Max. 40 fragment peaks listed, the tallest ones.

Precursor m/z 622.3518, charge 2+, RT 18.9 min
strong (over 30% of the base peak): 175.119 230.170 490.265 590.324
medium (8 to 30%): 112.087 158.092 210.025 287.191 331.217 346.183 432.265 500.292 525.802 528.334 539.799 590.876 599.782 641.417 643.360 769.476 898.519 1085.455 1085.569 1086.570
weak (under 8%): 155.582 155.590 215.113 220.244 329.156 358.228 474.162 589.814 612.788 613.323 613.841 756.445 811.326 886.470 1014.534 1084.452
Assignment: (tmt)-GAGLIQEGGGR
Assignment confidence: near certain
Formula: C49[13C]4H91N16[15N]O17; Calculated monoisotopic mass: 1242.6883 Da; Precursor error: +0.6 ppm; Explained intensity: 38%; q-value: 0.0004; Species: Oceanidesulfovibrio marinus; Measured neutral mass: 1242.689 Da; Residues whose order the peaks leave open: G3-L4
Marked peaks:
- tag ion, 230.17
- y(1), 175.12
- y(4), 346.18
- b(4), 528.33
- b(5), 641.42
- b(7), 898.52
- y(1)-NH3, 158.09
- b(6), 769.48
- b(1), 287.19
- imm. R-NH3, 112.09
- y(4)-NH3, 329.16
- b(2), 358.23
- precursor-NH3 2+, 613.84
- y(9), 886.47
- y(2)-NH3, 215.11

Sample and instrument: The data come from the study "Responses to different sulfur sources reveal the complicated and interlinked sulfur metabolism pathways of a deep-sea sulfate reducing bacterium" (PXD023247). Biological source: Oceanidesulfovibrio marinus. Recorded for this sample: run type: fraction series; strain: CS1; material: cells. Enzyme used for proteolysis: trypsin. Acquisition: HCD on Q Exactive Plus.